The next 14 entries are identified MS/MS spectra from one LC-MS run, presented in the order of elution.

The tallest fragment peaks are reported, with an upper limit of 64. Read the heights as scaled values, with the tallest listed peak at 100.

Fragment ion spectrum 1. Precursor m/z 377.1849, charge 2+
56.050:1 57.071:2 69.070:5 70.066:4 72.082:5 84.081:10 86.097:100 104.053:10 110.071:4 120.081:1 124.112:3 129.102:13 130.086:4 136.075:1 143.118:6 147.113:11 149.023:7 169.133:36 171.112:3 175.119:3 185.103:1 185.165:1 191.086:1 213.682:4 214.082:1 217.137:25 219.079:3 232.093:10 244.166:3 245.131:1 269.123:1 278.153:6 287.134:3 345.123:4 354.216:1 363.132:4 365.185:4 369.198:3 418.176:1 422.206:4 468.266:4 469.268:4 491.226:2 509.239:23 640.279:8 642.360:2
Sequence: IMSGSMK (99%)
Peaks accounted for: {"y1": 147.113, "y2": 278.153, "y3": 365.185, "y4": 422.206, "y5": 509.239, "y6": 640.279, "b2": 245.131, "y1-H2O": 129.102, "y1-NH3": 130.086, "y5-H2O": 491.226, "a2": 217.137, "internal MS-CO": 191.086, "internal SGS-H2O": 214.082, "internal MS": 219.079, "internal SGS": 232.093, "internal MSGS": 363.132, "immonium K-NH3": 84.081, "immonium L/I": 86.097, "immonium M": 104.053}

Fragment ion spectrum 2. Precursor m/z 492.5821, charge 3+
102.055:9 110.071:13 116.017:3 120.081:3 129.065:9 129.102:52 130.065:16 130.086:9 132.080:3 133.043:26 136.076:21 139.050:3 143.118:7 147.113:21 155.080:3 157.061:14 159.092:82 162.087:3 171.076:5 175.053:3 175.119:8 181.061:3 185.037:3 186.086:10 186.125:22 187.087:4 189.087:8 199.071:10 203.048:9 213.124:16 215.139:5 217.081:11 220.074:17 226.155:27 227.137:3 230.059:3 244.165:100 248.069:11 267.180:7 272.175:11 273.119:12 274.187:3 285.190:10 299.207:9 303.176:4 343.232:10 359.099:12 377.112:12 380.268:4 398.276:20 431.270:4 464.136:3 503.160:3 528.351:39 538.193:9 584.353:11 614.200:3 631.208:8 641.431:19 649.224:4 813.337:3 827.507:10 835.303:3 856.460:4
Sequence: C[+57.0215]SESGQWIGKVPK (99%)
Peaks accounted for: {"y1": 147.113, "y2": 244.165, "y3": 343.232, "y5": 528.351, "y6": 641.431, "y7": 827.507, "b2": 248.069, "b3": 377.112, "b6": 649.224, "b7": 835.303, "y1-H2O": 129.102, "y1-NH3": 130.086, "y2-H2O": 226.155, "y2-NH3": 227.137, "b2-H2O": 230.059, "b3-H2O": 359.099, "b5-H2O": 503.160, "b6-H2O": 631.208, "a1": 133.043, "a2": 220.074, "internal GQ": 186.086, "internal GK": 186.125, "internal SE-CO": 189.087, "internal SE-H2O": 199.071, "internal SE": 217.081, "internal SGQ": 273.119, "internal GKV": 285.190, "internal IGK": 299.207, "internal IGKV": 398.276, "immonium E": 102.055, "immonium W": 159.092}

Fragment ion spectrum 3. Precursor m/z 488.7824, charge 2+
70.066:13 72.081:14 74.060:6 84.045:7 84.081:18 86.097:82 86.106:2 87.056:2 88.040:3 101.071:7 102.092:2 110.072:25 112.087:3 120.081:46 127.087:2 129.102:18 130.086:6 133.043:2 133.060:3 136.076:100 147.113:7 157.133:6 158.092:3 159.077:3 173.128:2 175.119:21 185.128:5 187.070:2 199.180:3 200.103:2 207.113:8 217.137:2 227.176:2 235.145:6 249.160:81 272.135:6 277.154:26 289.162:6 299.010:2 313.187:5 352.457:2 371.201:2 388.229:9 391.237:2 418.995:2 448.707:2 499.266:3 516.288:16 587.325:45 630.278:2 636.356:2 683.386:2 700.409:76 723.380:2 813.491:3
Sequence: YIIAQVNR (99%)
Peaks accounted for: {"y1": 175.119, "y2": 289.162, "y3": 388.229, "y4": 516.288, "y5": 587.325, "y6": 700.409, "y7": 813.491, "b2": 277.154, "y1-NH3": 158.092, "y2-NH3": 272.135, "y3-NH3": 371.201, "y4-NH3": 499.266, "y6-NH3": 683.386, "a2": 249.160, "internal IA-CO": 157.133, "internal IA": 185.128, "internal II-CO": 199.180, "internal AQ": 200.103, "internal II": 227.176, "internal IAQ": 313.187, "immonium V": 72.081, "immonium Q-NH3": 84.045, "immonium L/I": 86.097, "immonium N": 87.056, "immonium Q": 101.071, "immonium R-NH3": 112.087, "immonium Y": 136.076}

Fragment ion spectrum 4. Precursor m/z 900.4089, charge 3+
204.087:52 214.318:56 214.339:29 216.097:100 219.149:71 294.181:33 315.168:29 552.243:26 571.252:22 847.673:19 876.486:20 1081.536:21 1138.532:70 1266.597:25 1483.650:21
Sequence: VFKEM[+15.9949]EAHDLGC[+57.0215]GAGGGTNSEEIFK (90%)
Peaks accounted for: {"y2": 294.181, "y11": 1138.532, "y13": 1266.597, "y15": 1483.650, "b9++": 552.243, "a2": 219.149, "internal TN": 216.097}

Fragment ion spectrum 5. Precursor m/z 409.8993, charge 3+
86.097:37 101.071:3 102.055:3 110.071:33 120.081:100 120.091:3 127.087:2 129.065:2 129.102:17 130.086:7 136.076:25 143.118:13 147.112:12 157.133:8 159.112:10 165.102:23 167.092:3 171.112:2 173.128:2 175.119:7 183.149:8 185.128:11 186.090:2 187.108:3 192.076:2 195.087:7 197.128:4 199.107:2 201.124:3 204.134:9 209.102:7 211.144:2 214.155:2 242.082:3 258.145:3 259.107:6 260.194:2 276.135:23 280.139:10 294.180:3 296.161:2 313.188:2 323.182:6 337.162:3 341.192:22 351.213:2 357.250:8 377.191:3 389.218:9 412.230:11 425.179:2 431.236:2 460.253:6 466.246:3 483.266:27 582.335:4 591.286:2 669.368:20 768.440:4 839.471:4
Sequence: FQLAVSVAAHGK (99%)
Peaks accounted for: {"y1": 147.112, "y2": 204.134, "y3": 341.192, "y4": 412.230, "y5": 483.266, "y6": 582.335, "y7": 669.368, "y8": 768.440, "y9": 839.471, "b2": 276.135, "b3": 389.218, "b4": 460.253, "y1-H2O": 129.102, "y1-NH3": 130.086, "y2-NH3": 187.108, "y3-H2O": 323.182, "y5-NH3": 466.246, "b2-NH3": 259.107, "internal AV-CO": 143.118, "internal LA-CO": 157.133, "internal HG-CO": 167.092, "internal AV": 171.112, "internal LA": 185.128, "internal HG": 195.087, "internal AH": 209.102, "internal AVS": 258.145, "internal AAH": 280.139, "internal QLA": 313.188, "internal AAHG": 337.162, "immonium L/I": 86.097, "immonium Q": 101.071, "immonium H": 110.071, "immonium F": 120.081}

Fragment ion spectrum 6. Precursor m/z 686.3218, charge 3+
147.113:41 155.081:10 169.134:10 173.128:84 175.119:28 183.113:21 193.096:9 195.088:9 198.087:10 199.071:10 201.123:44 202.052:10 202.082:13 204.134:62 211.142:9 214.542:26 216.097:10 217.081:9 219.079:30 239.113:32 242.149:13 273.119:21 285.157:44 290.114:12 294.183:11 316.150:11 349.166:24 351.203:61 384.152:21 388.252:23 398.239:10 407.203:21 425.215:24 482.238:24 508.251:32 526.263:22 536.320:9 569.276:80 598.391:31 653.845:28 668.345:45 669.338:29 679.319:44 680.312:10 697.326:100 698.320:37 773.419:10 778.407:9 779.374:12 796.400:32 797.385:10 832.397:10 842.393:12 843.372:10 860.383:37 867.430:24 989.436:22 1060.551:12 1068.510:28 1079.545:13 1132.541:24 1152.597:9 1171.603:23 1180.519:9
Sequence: HTSVTNGYESNAQVSMFGK (90%)
Peaks accounted for: {"y1": 147.113, "y2": 204.134, "y3": 351.203, "y4": 482.238, "y5": 569.276, "y6": 668.345, "y7": 796.400, "y8": 867.430, "y10": 1068.510, "b2": 239.113, "b4": 425.215, "b5": 526.263, "b7": 697.326, "b7++": 349.166, "b8": 860.383, "b9": 989.436, "y7-NH3": 779.374, "y11-NH3": 1180.519, "b4-H2O": 407.203, "b5-H2O": 508.251, "b7-H2O": 679.319, "b8-NH3": 843.372, "a8": 832.397, "prec-H2O+++": 680.312, "internal VT-CO": 173.128, "internal VT-H2O": 183.113, "internal TN-H2O": 198.087, "internal ES-H2O": 199.071, "internal VT": 201.123, "internal SN": 202.082, "internal TN": 216.097, "internal ES": 217.081, "internal SM": 219.079, "internal TNG": 273.119}

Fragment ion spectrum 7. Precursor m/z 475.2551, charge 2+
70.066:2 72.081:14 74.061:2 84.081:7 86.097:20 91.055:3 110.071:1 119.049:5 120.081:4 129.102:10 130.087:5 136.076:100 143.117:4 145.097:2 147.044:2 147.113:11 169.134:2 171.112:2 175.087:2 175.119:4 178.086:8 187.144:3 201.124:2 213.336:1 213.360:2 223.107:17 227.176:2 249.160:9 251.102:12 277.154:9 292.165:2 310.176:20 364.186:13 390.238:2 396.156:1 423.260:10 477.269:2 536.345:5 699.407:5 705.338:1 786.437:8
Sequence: YSYIIYK (99%)
Peaks accounted for: {"y1": 147.113, "y2": 310.176, "y3": 423.260, "y4": 536.345, "y5": 699.407, "y6": 786.437, "b2": 251.102, "y1-H2O": 129.102, "y1-NH3": 130.087, "y2-H2O": 292.165, "b3-H2O": 396.156, "a2": 223.107, "internal II": 227.176, "internal YI-CO": 249.160, "internal YI": 277.154, "internal SYI": 364.186, "internal YII": 390.238, "internal SYII": 477.269, "immonium K-NH3": 84.081, "immonium L/I": 86.097, "immonium Y": 136.076}

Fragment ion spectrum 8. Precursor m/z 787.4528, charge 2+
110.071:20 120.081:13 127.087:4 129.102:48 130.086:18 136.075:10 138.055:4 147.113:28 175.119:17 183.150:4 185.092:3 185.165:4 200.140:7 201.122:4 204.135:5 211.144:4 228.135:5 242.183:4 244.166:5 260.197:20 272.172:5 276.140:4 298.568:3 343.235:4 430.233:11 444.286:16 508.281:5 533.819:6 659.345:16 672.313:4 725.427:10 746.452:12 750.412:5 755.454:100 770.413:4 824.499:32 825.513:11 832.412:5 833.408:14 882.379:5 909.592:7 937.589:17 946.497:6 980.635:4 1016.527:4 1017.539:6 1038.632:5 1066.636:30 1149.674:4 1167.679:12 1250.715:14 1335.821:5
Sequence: VLRNELVIETM[+15.9949]LK (85%); or VIRNELVIETM[+15.9949]LK (10%)
The sequence fits with Ile and with Leu.
Peaks accounted for (top candidate): {"y1": 147.113, "y2": 260.197, "y4": 508.281, "y6": 750.412, "b6": 725.427, "b7": 824.499, "b8": 937.589, "b9": 1066.636, "b9++": 533.819, "b10": 1167.679, "y1-H2O": 129.102, "y1-NH3": 130.086, "y3-CH4SO": 343.235, "y4-CH4SO": 444.286, "b10-H2O": 1149.674, "b11-CH4SO": 1250.715, "a2": 185.165, "a8": 909.592, "a9": 1038.632, "prec-CH4SO++": 755.454}

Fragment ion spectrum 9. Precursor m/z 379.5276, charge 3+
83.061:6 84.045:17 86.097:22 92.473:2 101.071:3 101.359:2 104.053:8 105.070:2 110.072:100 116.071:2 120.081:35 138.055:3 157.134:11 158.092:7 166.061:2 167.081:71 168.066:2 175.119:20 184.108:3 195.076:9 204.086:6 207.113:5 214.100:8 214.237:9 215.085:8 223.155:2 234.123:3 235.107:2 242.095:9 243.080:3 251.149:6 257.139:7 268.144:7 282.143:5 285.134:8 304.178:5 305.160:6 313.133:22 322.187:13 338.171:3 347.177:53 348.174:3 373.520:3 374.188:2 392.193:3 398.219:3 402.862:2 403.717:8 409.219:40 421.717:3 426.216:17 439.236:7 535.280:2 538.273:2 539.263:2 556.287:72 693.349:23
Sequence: QMALHFSFR (99%)
Peaks accounted for: {"y1": 175.119, "y2": 322.187, "y3": 409.219, "y4": 556.287, "y5": 693.349, "y5++": 347.177, "y6++": 403.717, "y7++": 439.236, "y1-NH3": 158.092, "y2-H2O": 304.178, "y2-NH3": 305.160, "y3-NH3": 392.193, "y4-H2O": 538.273, "y4-NH3": 539.263, "y5-H2O++": 338.171, "b2-H2O": 242.095, "b2-NH3": 243.080, "b3-H2O": 313.133, "b4-H2O": 426.216, "b5-H2O++": 282.143, "a1": 101.071, "prec-H2O+++": 373.520, "internal FS-CO": 207.113, "internal LH-CO": 223.155, "internal FS": 235.107, "internal LH": 251.149, "internal HF-CO": 257.139, "internal HF": 285.134, "internal LHF": 398.219, "immonium Q-NH3": 84.045, "immonium L/I": 86.097, "immonium M": 104.053, "immonium H": 110.072, "immonium F": 120.081}

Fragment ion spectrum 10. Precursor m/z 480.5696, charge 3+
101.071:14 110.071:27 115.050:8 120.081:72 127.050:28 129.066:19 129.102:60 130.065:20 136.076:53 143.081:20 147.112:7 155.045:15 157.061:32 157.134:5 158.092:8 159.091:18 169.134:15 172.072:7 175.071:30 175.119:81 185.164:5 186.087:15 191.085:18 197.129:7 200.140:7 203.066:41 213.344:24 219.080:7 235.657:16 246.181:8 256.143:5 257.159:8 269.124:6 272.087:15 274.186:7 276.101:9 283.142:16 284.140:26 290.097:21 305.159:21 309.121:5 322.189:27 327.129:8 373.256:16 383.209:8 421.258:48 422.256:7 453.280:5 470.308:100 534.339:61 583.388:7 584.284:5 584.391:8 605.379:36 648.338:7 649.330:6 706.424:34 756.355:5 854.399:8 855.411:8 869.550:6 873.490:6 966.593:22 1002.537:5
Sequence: SDSMGAGQTALVFR (99%)
Peaks accounted for: {"y1": 175.119, "y2": 322.189, "y3": 421.258, "y4": 534.339, "y5": 605.379, "y6": 706.424, "b2": 203.066, "b3": 290.097, "y1-NH3": 158.092, "y2-NH3": 305.159, "y8-H2O": 873.490, "y10-NH3": 1002.537, "b3-H2O": 272.087, "a2": 175.071, "internal GAG": 186.087, "internal SMG": 276.101, "immonium Q": 101.071, "immonium F": 120.081}

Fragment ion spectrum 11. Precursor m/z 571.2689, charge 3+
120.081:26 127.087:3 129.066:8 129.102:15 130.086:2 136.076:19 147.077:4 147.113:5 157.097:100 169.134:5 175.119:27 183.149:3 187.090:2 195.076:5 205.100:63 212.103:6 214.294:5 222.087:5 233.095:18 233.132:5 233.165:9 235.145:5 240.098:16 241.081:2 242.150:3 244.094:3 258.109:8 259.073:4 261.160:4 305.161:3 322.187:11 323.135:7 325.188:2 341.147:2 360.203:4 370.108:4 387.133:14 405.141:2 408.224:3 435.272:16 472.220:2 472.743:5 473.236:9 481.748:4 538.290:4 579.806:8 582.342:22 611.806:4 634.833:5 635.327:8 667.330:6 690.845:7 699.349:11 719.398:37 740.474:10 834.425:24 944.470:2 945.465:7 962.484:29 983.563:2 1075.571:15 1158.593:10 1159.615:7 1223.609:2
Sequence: TMEQM[+15.9949]IQDHFLFR (99%)
Peaks accounted for: {"y1": 175.119, "y2": 322.187, "y3": 435.272, "y4": 582.342, "y5": 719.398, "y5++": 360.203, "y6": 834.425, "y7": 962.484, "y7++": 481.748, "y8": 1075.571, "y8++": 538.290, "y9++": 611.806, "b2": 233.095, "y2-NH3": 305.161, "y7-H2O": 944.470, "y7-NH3": 945.465, "y7-H2O++": 472.743, "y7-NH3++": 473.236, "y9-CH4SO++": 579.806, "a2": 205.100, "internal FL-CO": 233.165, "internal EQ-H2O": 240.098, "internal IQ": 242.150, "internal QD": 244.094, "internal EQ": 258.109, "internal FL": 261.160, "internal EQM[+15.9949]-H2O": 387.133, "internal EQM[+15.9949]": 405.141, "immonium F": 120.081}

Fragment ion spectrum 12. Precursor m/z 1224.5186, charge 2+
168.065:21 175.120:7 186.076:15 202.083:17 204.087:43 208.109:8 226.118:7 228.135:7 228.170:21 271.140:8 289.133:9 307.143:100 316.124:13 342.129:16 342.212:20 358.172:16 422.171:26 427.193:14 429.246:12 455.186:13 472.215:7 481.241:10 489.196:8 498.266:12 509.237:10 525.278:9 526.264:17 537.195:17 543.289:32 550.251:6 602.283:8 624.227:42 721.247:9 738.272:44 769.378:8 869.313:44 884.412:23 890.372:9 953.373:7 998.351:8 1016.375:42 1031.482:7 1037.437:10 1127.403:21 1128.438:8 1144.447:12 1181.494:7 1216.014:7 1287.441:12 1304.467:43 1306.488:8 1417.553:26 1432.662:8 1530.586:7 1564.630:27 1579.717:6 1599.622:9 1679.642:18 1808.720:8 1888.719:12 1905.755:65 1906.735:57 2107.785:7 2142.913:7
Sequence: VKNSNPEDFLC[+57.0215]QFMNSDDC[+57.0215]K (99%)
Peaks accounted for: {"y2": 307.143, "y3": 422.171, "y4": 537.195, "y5": 624.227, "y6": 738.272, "y7": 869.313, "y8": 1016.375, "y9": 1144.447, "y10": 1304.467, "y11": 1417.553, "y12": 1564.630, "y13": 1679.642, "y14": 1808.720, "y15": 1905.755, "y15++": 953.373, "b2": 228.170, "b3": 342.212, "b4": 429.246, "b5": 543.289, "b7": 769.378, "b8": 884.412, "b9": 1031.482, "b12": 1432.662, "b13": 1579.717, "y2-H2O": 289.133, "y6-NH3": 721.247, "y9-NH3": 1127.403, "y10-NH3": 1287.441, "y15-NH3": 1888.719, "b5-H2O": 525.278, "b5-NH3": 526.264, "prec-NH3++": 1216.014, "internal NS": 202.083, "internal NSN": 316.124, "internal PED": 342.129, "internal PEDF": 489.196, "internal PEDFL": 602.283}

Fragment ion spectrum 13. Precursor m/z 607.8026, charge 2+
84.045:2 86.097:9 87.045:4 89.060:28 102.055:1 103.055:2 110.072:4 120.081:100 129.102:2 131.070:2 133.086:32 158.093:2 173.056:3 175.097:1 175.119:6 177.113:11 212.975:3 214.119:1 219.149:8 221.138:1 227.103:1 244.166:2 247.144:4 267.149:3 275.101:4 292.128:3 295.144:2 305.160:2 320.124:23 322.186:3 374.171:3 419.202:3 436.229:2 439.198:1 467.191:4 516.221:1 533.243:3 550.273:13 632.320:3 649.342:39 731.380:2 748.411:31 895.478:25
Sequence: DGFFVVNNFR (99%)
Peaks accounted for: {"y1": 175.119, "y2": 322.186, "y3": 436.229, "y4": 550.273, "y5": 649.342, "y6": 748.411, "y7": 895.478, "b2": 173.056, "b3": 320.124, "b4": 467.191, "y1-NH3": 158.093, "y2-NH3": 305.160, "y3-NH3": 419.202, "y4-NH3": 533.243, "y5-NH3": 632.320, "y6-NH3": 731.380, "a3": 292.128, "a4": 439.198, "internal VN": 214.119, "internal FV-CO": 219.149, "internal FV": 247.144, "internal FF-CO": 267.149, "internal FF": 295.144, "immonium F": 120.081}

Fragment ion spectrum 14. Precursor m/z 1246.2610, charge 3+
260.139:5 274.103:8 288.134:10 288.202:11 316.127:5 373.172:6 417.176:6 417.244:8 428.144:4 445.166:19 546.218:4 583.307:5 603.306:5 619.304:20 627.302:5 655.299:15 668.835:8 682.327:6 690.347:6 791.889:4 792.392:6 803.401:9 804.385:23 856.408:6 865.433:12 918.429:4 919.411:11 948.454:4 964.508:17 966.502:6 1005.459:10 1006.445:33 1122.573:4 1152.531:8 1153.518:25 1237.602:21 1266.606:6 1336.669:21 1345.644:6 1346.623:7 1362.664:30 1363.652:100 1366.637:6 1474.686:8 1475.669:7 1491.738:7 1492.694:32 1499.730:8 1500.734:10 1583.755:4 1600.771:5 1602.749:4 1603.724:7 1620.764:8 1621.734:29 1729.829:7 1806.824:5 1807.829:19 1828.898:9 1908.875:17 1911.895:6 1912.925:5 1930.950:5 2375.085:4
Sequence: C[+57.0215]FHPLPIVSADVYTEVTWEEPLFSDNSGEELR (99%)
Peaks accounted for: {"y2": 288.202, "y3": 417.244, "y5": 603.306, "y6": 690.347, "y7": 804.385, "y8": 919.411, "y9": 1006.445, "y10": 1153.518, "y11": 1266.606, "y12": 1363.652, "y12++": 682.327, "y13": 1492.694, "y14": 1621.734, "y15": 1807.829, "y16": 1908.875, "b3": 445.166, "b5": 655.299, "b7": 865.433, "b8": 964.508, "b10": 1122.573, "b11": 1237.602, "b11++": 619.304, "b12": 1336.669, "b12++": 668.835, "b13": 1499.730, "b14": 1600.771, "b15": 1729.829, "b16": 1828.898, "y12-H2O": 1345.644, "y12-NH3": 1346.623, "y13-H2O": 1474.686, "y13-NH3": 1475.669, "y14-H2O": 1603.724, "b14-H2O++": 791.889, "b15-H2O++": 856.408, "a3": 417.176, "a5": 627.302, "internal TW-CO": 260.139, "internal SAD": 274.103, "internal TW": 288.134, "internal WE": 316.127, "internal VSAD": 373.172, "internal TWEE": 546.218, "internal PIVSAD": 583.307, "b14-H2O++ M+1": 792.392, "b13 M+1": 1500.734}

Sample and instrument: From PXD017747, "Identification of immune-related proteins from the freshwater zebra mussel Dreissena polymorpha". In terms of species, the sample is from Dreissena polymorpha. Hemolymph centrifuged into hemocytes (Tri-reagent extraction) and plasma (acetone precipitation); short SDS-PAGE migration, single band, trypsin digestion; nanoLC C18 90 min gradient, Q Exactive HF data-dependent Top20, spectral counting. Digestion: trypsin. Which instrument? Q Exactive HF.